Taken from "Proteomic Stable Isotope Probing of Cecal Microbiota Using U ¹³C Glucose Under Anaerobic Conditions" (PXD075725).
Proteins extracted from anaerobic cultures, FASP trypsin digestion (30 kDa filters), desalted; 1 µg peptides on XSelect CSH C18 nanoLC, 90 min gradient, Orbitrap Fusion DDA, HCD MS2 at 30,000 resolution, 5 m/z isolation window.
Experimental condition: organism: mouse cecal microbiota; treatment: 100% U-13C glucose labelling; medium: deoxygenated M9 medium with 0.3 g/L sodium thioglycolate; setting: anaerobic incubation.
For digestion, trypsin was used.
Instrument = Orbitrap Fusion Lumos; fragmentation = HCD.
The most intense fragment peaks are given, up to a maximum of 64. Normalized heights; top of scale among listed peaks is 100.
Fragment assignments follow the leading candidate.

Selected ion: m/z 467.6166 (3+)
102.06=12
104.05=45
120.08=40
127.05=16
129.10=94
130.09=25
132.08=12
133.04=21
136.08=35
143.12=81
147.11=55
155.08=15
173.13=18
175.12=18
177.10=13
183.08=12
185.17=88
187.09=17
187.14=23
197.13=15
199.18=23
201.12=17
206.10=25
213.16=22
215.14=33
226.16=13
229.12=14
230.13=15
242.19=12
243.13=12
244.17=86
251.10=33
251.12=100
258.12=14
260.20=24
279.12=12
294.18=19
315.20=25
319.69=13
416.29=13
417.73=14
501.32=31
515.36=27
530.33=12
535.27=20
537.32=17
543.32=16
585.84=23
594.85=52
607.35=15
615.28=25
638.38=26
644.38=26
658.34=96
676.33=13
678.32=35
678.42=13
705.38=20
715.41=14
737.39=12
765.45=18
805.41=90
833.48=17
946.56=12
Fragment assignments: 147.11 is y1; 705.38 is y6; 833.48 is y7; 946.56 is y8; 530.33 is y9(2+); 594.85 is y10(2+); 644.38 is y11(2+); 213.16 is b2; 129.10 is y1-H2O; 130.09 is y1-NH3; 585.84 is y10-H2O(2+); 185.17 is a2; 102.06 is immonium E
Proposed sequence: LVEILKSDDIKK
Confidence in the match: 0.98
Mods: none | Chemical formula: C63H113N15O20 | Calculated monoisotopic mass: 1399.8286 Da | Precursor mass error: -0.5 ppm | Intensity explained: 25% | Cleavages seen: 7 of 11 | Neutral mass: 1399.828 Da | Stretches of unproven order: S7-K11